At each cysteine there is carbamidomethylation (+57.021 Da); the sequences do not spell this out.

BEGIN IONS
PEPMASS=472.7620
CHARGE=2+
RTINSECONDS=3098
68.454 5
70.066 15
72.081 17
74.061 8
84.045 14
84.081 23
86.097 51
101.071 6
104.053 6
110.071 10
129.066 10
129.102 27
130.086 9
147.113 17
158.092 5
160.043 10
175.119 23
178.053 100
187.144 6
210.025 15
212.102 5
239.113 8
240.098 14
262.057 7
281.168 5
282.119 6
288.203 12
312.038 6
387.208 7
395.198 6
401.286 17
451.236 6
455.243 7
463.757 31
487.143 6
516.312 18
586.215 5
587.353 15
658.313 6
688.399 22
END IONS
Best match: QQTADLIR
Assignment confidence: 99%
Could also be: none found
Mods: none
Monoisotopic mass: 943.5087 Da
Precursor error: +0.8 ppm
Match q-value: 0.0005
Source protein: Ribosome biogenesis protein NOP53 (CG1785, Q9W3C2)
Position in protein: 340-347
Precursor neutral mass: 943.509 Da
Order not fixed by the main ion series: none
Fragment matches: y1 +R at 175.119, y2 +I at 288.203, y3 +L at 401.286, y4 +D at 516.312, y5 +A at 587.353, y6 +T at 688.399, y1-NH3 at 158.092, b2-H2O at 239.113, b2-NH3 at 240.098, a1 at 101.071, precursor-H2O^2 at 463.757, imm T at 74.061, imm Q-NH3 at 84.045, imm L/I at 86.097

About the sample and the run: Biological source: Drosophila melanogaster. The sample: material: whole larvae lysate; extract: anti-Myc immunoprecipitation. Enzyme used for proteolysis: trypsin. Mass spectrometer: Q Exactive.